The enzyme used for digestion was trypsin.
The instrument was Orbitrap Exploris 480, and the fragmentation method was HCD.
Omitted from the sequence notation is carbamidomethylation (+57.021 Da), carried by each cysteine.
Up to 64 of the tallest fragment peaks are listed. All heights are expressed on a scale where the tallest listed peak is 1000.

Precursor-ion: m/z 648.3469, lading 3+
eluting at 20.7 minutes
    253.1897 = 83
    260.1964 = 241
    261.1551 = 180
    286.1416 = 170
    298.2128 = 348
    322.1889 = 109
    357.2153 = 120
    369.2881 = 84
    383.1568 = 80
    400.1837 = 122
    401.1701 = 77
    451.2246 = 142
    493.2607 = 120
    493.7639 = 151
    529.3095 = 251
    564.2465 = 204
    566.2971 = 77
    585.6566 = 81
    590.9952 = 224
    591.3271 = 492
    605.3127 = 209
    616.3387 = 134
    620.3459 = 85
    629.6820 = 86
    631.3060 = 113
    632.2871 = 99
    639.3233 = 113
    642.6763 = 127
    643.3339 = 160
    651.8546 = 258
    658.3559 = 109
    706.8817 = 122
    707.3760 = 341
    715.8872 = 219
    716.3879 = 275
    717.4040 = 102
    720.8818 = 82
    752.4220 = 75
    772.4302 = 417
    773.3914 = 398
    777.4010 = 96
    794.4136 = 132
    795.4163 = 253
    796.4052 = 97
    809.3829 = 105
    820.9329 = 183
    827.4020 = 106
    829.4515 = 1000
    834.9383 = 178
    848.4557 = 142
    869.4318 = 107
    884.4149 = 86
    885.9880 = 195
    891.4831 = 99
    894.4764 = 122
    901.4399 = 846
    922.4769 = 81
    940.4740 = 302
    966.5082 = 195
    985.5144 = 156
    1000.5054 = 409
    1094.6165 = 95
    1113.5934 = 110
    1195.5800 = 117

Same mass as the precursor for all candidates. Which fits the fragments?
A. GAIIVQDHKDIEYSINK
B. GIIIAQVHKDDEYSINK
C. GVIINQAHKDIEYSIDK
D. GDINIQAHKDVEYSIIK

D, that is, GDINIQAHKDVEYSIIK. b and y ions with a match: 1 for A, 1 for B, 0 for C and 12 for D.

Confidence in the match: 0.99
Peak labels: 260.1964 is y(2); 752.4220 is y(6); 966.5082 is y(8); 1094.6165 is y(9); 616.3387 is y(10)++; 651.8546 is y(11)++; 715.8872 is y(12)++; 772.4302 is y(13)++; 829.4515 is y(14)++; 885.9880 is y(15)++; 590.9952 is y(15)+++; 286.1416 is b(3); 400.1837 is b(4); 643.3339 is y(11)-NH3++; 706.8817 is y(12)-H2O++; 707.3760 is y(12)-NH3++; 820.9329 is y(14)-NH3++; 383.1568 is b(4)-NH3; 642.6763 is precursor-NH3+++; 716.3879 is y(12)++ isotope